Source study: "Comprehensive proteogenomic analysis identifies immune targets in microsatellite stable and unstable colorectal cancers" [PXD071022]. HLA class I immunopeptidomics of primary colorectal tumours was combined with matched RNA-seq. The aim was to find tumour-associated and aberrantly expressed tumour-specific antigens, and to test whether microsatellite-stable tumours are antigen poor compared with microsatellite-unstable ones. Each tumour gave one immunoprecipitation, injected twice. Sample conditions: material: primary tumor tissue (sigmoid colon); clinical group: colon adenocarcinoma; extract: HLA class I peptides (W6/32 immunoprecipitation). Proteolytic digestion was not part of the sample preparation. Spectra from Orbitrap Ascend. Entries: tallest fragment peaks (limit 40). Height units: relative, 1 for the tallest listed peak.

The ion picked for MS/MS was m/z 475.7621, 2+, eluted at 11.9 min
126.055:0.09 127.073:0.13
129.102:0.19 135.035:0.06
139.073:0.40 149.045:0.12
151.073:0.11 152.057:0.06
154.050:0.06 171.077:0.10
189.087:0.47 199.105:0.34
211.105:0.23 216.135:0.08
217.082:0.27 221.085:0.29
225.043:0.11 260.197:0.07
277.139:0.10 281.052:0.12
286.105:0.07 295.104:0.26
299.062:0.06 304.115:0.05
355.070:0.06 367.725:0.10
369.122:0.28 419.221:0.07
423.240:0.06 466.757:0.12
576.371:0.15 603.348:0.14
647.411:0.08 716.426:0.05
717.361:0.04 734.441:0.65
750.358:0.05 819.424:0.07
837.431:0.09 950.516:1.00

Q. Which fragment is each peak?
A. 260.197 [y2]; 576.371 [y5]; 647.411 [y6]; 734.441 [y7]; 367.725 [y7++]; 217.082 [b2]; 304.115 [b3]; 819.424 [b8]; 716.426 [y7-H2O]; 423.240 [y8-H2O++]; 286.105 [b3-H2O]; 189.087 [a2]; 466.757 [prec-H2O++]; 950.516 [prec]

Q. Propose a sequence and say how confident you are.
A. SESATSKKI
Confidence in the match: 99%

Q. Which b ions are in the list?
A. b2, b3 and b8.

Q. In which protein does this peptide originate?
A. Long-chain fatty acid transport protein 1 (SLC27A1, Q6PCB7), residues 468 to 476.